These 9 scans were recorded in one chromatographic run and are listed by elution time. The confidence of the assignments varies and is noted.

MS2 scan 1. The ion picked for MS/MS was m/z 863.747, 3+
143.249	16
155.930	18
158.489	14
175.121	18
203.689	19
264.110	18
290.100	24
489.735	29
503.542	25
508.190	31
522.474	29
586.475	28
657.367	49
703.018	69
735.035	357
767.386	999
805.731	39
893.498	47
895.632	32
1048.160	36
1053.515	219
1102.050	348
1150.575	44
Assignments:
y1 175.121
b3 290.100
y6 657.367
y23+++ 767.386
y24+++ 805.731
y8 893.498
y21++ 1053.515
y22++ 1102.050
y23++ 1150.575
Possible peptides:
- SSDPPPSSSSSSSGNVVHHVKPAGER (prob. 60%)
- none of these (prob. 40%)

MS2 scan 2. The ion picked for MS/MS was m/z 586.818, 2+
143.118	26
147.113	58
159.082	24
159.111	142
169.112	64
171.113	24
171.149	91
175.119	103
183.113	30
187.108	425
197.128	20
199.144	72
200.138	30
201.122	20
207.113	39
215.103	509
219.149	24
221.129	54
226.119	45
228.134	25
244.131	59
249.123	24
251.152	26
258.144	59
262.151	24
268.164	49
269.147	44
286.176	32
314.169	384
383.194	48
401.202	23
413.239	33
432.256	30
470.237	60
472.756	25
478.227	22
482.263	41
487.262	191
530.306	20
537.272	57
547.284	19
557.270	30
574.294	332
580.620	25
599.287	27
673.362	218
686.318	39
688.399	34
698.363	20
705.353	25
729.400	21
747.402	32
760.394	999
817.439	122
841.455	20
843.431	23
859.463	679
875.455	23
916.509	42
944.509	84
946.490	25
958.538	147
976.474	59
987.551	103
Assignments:
internal VV-CO 171.149
y1 175.119
a2 187.108
internal VV 199.144
b2 215.103
internal PQ 226.119
y2 262.151
a3 286.176
b3 314.169
b4 413.239
y4-NH3 470.237
b5-H2O 482.263
y4 487.262
y5-NH3 557.270
y5 574.294
y6 673.362
y7 760.394
y8-H2O 841.455
y8 859.463
y9 958.538
Possible peptides:
- DVVVSVSPQSR (prob. 99%)

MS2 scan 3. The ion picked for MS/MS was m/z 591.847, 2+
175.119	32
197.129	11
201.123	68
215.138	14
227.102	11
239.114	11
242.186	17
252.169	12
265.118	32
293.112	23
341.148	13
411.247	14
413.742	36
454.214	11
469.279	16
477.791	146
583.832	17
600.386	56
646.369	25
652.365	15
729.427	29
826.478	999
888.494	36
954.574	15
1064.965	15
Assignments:
y1 175.119
a2 201.123
internal PE 227.102
internal LK 242.186
internal PEN 341.148
y7++ 413.742
y8-NH3++ 469.279
y8++ 477.791
y5 600.386
internal PENVLV 652.365
y6 729.427
y7 826.478
y8 954.574
Possible peptides:
- DLKPENVLVR (prob. 99%)

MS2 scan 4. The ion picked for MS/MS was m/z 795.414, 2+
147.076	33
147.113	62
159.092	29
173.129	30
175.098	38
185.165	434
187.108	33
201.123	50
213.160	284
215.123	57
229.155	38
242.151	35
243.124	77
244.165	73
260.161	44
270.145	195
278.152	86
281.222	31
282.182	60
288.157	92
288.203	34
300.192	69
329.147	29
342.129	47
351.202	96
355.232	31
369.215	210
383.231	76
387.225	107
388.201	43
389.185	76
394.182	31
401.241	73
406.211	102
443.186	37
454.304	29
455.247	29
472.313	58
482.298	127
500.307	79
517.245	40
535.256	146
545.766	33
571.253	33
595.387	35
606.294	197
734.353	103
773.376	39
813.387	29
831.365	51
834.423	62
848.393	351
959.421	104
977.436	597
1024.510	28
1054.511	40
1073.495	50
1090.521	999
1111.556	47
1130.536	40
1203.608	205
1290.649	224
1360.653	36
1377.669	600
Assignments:
y1 147.113
internal LS-CO 173.129
a2 185.165
internal LS 201.123
b2 213.160
internal LSS-H2O 270.145
y2 278.152
b3-H2O 282.182
internal LSS 288.157
b3 300.192
internal QAE 329.147
b4-H2O 369.215
b4 387.225
y3-H2O 388.201
y3-NH3 389.185
internal LSSI 401.241
y3 406.211
internal ENQA 443.186
a5 472.313
b5-H2O 482.298
b5 500.307
y4-H2O 517.245
y4 535.256
y9++ 545.766
b6-H2O 595.387
y5 606.294
y6 734.353
y7-NH3 831.365
y7 848.393
y8-H2O 959.421
y8 977.436
y9-NH3 1073.495
y9 1090.521
y10 1203.608
y11 1290.649
y12-NH3 1360.653
y12 1377.669
Possible peptides:
- VLSSILENQAEQMK (prob. 99%)

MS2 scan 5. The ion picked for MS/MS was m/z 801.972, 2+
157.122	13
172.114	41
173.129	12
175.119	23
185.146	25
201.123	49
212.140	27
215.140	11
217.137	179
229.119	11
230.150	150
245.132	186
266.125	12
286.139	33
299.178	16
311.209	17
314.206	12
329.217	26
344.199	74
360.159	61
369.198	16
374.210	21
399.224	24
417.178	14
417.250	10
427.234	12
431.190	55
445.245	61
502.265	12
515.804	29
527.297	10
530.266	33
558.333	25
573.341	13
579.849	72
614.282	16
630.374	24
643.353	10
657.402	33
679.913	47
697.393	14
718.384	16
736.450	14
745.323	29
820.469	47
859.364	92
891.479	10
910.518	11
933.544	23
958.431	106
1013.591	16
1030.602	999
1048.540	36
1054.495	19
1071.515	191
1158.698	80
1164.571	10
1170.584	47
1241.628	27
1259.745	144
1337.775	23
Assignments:
internal VT-CO 173.129
y1 175.119
internal VT 201.123
internal TK-H2O 212.140
a2 217.137
internal TK 230.150
b2 245.132
internal VTK-H2O 311.209
internal IVT 314.206
internal VTK 329.217
b3 344.199
y3 374.210
a4 417.250
b4-H2O 427.234
b4 445.245
y9++ 515.804
y5 558.333
b5 573.341
y10++ 579.849
y11++ 630.374
y6 657.402
y12++ 679.913
y13++ 736.450
y7 820.469
y8 933.544
y9 1030.602
y10 1158.698
y11 1259.745
Possible peptides:
- MIVTKPLYVALAQR (prob. 99%)
Probably mixed in: MLDAVLVNMNMHGR, 2+, precursor 800.89. Ions: b3 360.159, y3 369.198, b5 530.266, y5 614.282, y6 745.323, y7 859.364, y8 958.431, y9 1071.515, y10 1170.584, y11 1241.628

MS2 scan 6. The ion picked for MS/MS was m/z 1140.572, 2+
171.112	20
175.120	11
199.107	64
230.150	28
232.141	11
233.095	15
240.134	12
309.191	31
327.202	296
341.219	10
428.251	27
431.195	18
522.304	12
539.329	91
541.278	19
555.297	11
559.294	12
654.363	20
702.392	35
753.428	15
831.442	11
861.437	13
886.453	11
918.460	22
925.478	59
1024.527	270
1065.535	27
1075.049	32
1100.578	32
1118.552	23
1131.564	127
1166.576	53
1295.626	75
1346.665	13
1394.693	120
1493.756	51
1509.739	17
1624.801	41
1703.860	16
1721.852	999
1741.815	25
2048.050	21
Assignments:
internal LG 171.112
y1 175.120
internal TP 199.107
internal TK 230.150
y2 232.141
b2 233.095
internal PTK-H2O 309.191
internal PTK 327.202
internal TPTK 428.251
b4 431.195
y5-NH3 522.304
y5 539.329
b5-H2O 541.278
internal PTKPM 555.297
b5 559.294
internal PTKPMV 654.363
y6 702.392
y7 831.442
y15++ 861.437
b8 886.453
y8 918.460
y16++ 925.478
y18++ 1024.527
y9 1065.535
y19++ 1075.049
parent-H2O++ 1131.564
y10 1166.576
y11 1295.626
y12 1394.693
y13 1493.756
y14 1624.801
y15 1721.852
b15 1741.815
y18 2048.050
Possible peptides:
- MTPTKPMVVETFSEYPPLGR (prob. 99%)

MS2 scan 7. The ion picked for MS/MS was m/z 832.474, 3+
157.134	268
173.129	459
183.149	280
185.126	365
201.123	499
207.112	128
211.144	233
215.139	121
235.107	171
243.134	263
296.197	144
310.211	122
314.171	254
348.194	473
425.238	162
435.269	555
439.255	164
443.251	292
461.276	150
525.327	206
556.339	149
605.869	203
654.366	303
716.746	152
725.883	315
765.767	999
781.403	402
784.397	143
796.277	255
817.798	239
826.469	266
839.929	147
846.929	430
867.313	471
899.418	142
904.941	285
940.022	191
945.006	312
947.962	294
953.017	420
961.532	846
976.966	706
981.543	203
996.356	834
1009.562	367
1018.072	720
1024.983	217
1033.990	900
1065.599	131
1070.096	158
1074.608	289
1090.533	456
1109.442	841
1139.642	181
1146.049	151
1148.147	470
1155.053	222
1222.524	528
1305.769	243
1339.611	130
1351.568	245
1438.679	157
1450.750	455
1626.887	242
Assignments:
a2 173.129
b2 201.123
b3 348.194
y8++ 435.269
internal PDII 439.255
b4 461.276
y11++ 605.869
y20+++ 716.746
y21+++ 765.767
parent-H2O+++ 826.469
y18-NH3++ 953.017
y18++ 961.532
y19-NH3++ 1009.562
y19++ 1018.072
y20-H2O++ 1065.599
y20++ 1074.608
y21-NH3++ 1139.642
y21++ 1148.147
b15 1626.887
Possible peptides:
- TVFIIGATNRPDIIDSALLRPGR (prob. 90%)

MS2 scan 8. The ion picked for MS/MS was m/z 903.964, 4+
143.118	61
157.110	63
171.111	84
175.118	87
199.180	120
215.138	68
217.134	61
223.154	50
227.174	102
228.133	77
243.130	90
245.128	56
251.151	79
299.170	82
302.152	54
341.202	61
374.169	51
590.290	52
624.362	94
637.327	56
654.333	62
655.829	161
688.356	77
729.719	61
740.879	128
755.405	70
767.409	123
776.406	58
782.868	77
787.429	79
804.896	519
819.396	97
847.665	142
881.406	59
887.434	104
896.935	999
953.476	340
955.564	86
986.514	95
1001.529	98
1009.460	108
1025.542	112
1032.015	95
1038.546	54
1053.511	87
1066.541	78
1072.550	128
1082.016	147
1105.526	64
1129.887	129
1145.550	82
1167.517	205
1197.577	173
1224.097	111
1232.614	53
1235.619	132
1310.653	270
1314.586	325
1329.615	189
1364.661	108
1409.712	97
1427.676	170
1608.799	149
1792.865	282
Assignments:
a2 143.118
b2 171.111
internal ML-CO 217.134
internal HI-CO 223.154
internal AGV 228.133
internal ML 245.128
internal HI 251.151
internal VAAG 299.170
b3 302.152
internal PFE 374.169
b12-H2O++ 590.290
b13++ 655.829
y6 688.356
b15++ 740.879
b16-H2O++ 767.409
b16++ 776.406
y7 787.429
y14++ 804.896
y16++ 896.935
y17++ 953.476
y9 1001.529
b10 1053.511
y10 1072.550
b12 1197.577
y11 1235.619
b13 1310.653
y12 1364.661
b14 1409.712
b17 1608.799
y16 1792.865
Possible peptides:
- AVMLADMAHISGLVAAGVIPSPFEYADVVTTTTHK (prob. 99%)

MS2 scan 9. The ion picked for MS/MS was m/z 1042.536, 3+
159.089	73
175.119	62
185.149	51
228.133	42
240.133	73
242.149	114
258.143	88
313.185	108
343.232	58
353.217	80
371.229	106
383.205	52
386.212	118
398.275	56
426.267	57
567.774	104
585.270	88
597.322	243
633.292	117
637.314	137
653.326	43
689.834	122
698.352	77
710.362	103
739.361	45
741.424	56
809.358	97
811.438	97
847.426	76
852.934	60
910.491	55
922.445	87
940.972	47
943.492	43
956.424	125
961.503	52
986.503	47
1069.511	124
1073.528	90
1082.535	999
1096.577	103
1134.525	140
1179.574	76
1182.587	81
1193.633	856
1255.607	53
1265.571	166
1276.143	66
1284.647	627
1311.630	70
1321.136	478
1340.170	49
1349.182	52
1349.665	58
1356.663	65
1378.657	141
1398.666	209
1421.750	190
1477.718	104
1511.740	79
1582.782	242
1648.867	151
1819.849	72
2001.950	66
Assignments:
W immonium 159.089
y1 175.119
internal VSA-H2O 240.133
internal VSA 258.143
internal PWV 383.205
b12++ 567.774
y5 585.270
y10++ 597.322
b13++ 633.292
b14++ 689.834
y6 698.352
b15++ 739.361
y7 811.438
b9 847.426
b17++ 852.934
y8 910.491
y9 1096.577
b12 1134.525
y10 1193.633
b13 1265.571
b14 1378.657
y12 1421.750
b15 1477.718
y14 1648.867
Possible peptides:
- KGGAFTGEVSAEMLVNLDIPWVILGHSER (prob. 90%)

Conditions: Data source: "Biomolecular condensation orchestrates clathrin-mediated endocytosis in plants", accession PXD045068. Sample origin: Arabidopsis thaliana. Experimental condition: strain: PSB-D; material: cell suspension culture. Protein cleavage by trypsin. The data come from Q Exactive.